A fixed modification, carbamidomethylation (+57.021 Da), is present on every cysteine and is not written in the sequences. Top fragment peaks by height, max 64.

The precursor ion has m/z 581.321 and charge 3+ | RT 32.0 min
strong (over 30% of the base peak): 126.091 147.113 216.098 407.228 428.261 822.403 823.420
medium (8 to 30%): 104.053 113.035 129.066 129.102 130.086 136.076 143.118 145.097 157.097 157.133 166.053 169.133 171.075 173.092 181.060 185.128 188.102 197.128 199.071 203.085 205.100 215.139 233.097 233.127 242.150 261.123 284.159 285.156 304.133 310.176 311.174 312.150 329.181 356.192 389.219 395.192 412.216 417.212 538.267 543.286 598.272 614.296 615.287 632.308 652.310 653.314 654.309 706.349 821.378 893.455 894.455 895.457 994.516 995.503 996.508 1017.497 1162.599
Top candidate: LAGLK[Acetyl]TVPVDYDGVPR - fairly high, 90%
Formula: C79H128N20O24
Theoretical neutral mass: 1740.9410 Da
Cleavages seen: 7 of 15
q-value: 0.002
From protein: Dihydrolipoyl dehydrogenase (pdhL, Q9S2Q6)
Protein's organism: Streptomyces coelicolor
Fragment annotation: imm. K(ac)-NH3 126.091, imm. Y 136.076, imm. K(ac) 143.118, a2 157.133, b2 185.128, b3 242.150, y4 428.261, y5 543.286, y6 706.349, y7 821.378, y9 1017.497

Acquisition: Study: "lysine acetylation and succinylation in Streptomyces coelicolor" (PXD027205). Organism(s): Streptomyces coelicolor. Sample conditions: strain: M145; material: mycelium cells; medium: TSB with 50 mM glucose; time: log phase, 2 days. Proteins were subjected to digestion with trypsin. Acquisition: HCD on Q Exactive HF-X.